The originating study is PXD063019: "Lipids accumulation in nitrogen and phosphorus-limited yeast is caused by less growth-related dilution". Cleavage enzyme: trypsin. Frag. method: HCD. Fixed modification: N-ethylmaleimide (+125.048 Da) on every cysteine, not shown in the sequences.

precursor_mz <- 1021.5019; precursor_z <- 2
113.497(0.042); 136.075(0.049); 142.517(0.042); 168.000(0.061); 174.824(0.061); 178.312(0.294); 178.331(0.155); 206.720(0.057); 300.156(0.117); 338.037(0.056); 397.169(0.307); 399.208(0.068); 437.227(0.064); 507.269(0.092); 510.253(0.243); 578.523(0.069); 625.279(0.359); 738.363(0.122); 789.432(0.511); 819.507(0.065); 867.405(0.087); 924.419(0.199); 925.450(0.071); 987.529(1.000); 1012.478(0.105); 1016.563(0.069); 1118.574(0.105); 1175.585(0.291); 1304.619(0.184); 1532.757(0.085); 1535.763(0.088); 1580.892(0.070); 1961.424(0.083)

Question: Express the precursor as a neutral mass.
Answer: First m/z − 1.00728, then × 2: 2040.989 Da.

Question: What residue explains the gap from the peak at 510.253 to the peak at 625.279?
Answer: The peaks are 115.026 apart, matching aspartate (D) with residue mass 115.027.

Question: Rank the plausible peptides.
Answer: [Gln->pyro-Glu]-QDVALDLEGMPTPPPVHSR
Reliability: confident, 99%
Alternative assignments: none

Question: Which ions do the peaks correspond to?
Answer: 300.156 int ALD | 397.169 b4 | 399.208 y3 | 510.253 b5 | 625.279 b6 | 738.363 b7 | 789.432 y7 | 867.405 b8 | 924.419 b9 | 925.450 b18-H2O^2 | 987.529 y9 | 1118.574 y10 | 1175.585 y11 | 1304.619 y12 | 1532.757 y14